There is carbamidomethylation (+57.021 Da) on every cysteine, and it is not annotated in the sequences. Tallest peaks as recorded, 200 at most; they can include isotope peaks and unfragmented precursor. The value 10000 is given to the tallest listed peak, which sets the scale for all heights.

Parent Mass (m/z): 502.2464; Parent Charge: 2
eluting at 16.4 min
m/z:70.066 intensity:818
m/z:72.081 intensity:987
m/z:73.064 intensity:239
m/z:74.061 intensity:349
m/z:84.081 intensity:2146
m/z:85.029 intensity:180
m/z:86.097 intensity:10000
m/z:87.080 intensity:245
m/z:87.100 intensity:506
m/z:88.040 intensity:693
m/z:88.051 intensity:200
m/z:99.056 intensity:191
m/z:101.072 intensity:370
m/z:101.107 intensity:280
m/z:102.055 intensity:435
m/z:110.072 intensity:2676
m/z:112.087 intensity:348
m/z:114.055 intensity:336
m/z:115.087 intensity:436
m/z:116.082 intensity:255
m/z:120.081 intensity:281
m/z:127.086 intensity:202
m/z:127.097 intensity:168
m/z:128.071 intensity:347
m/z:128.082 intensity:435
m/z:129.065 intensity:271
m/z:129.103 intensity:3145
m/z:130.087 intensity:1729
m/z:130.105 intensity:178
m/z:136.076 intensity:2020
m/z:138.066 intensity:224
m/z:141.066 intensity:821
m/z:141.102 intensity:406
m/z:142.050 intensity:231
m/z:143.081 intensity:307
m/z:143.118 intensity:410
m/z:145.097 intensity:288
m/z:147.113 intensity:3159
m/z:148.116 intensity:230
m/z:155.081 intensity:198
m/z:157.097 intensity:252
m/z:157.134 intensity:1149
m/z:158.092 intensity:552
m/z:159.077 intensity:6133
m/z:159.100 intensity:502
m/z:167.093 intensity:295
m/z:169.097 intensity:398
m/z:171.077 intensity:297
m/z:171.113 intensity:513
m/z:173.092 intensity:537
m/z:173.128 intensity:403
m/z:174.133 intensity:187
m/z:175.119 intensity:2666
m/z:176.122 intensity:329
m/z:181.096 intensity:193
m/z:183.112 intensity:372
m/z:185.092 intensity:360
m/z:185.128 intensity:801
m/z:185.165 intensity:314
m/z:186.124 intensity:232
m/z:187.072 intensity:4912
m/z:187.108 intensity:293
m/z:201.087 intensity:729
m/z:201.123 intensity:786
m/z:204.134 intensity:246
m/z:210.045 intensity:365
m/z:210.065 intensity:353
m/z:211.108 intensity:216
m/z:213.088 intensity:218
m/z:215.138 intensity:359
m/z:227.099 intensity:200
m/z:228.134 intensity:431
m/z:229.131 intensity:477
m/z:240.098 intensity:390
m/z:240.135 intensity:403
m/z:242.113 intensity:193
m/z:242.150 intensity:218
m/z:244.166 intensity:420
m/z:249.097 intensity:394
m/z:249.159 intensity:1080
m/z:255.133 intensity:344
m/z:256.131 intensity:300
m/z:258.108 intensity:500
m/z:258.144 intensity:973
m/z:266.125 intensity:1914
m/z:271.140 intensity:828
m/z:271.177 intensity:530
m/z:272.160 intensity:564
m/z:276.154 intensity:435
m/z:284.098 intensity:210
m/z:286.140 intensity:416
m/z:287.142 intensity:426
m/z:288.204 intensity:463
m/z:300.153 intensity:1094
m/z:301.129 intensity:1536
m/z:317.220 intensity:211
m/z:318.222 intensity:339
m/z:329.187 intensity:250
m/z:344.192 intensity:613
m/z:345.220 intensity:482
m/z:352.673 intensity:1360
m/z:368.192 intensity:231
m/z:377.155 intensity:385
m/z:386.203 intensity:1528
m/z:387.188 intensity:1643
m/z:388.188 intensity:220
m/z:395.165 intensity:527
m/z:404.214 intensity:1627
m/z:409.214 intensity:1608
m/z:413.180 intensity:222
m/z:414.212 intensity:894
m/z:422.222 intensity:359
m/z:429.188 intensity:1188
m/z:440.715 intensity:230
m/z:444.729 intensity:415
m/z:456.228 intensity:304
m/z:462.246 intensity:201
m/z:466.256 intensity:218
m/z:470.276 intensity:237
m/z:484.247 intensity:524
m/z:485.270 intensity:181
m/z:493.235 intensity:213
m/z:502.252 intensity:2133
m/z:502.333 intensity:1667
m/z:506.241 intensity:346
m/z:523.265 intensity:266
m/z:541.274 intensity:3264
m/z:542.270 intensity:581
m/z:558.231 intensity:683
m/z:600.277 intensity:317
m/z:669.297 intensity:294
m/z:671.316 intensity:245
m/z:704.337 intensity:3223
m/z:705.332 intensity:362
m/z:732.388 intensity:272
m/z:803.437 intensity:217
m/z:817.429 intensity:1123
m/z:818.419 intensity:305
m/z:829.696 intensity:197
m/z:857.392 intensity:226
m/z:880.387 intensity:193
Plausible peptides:
  DALYHQEK [99%]
Modifications: none
Elemental formula: C44H66N12O15
Intensity explained: 64%
Bond coverage: 7 of 7
Neutral mass: 1002.478 Da
What each peak is: 84.081 -> imm(K-NH3) | 86.097 -> imm(L/I) | 87.100 -> imm(L/I) M+1 | 88.040 -> a1 | 101.072 -> imm(Q) | 101.107 -> imm(K) | 102.055 -> imm(E) | 110.072 -> imm(H) | 129.103 -> y1-H2O | 130.087 -> y1-NH3 | 130.105 -> y1-H2O M+1 | 136.076 -> imm(Y) | 147.113 -> y1 | 148.116 -> y1 M+1 | 157.134 -> internal AL-CO | 159.077 -> a2 | 185.128 -> internal AL | 187.072 -> b2 | 240.098 -> internal QE-H2O | 258.108 -> internal QE | 258.144 -> y2-H2O | 266.125 -> internal HQ | 271.140 -> y4++ | 272.160 -> a3 | 276.154 -> y2 | 300.153 -> b3 | 301.129 -> internal YH | 352.673 -> y5++ | 377.155 -> internal HQE-H2O | 386.203 -> y3-H2O | 387.188 -> y3-NH3 | 388.188 -> y3-NH3 M+1 | 395.165 -> internal HQE | 404.214 -> y3 | 409.214 -> y6++ | 414.212 -> internal LYH | 429.188 -> b7++ | 444.729 -> y7++ | 493.235 -> parent-H2O++ | 523.265 -> y4-H2O | 541.274 -> y4 | 542.270 -> internal LYHQ | 558.231 -> internal YHQE | 600.277 -> b5 | 704.337 -> y5 | 817.429 -> y6

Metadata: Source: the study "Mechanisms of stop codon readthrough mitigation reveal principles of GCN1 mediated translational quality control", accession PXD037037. The study covers Caenorhabditis elegans and Homo sapiens. The proteins were cleaved with trypsin. Acquisition details: instrument Q Exactive HF, fragmentation HCD.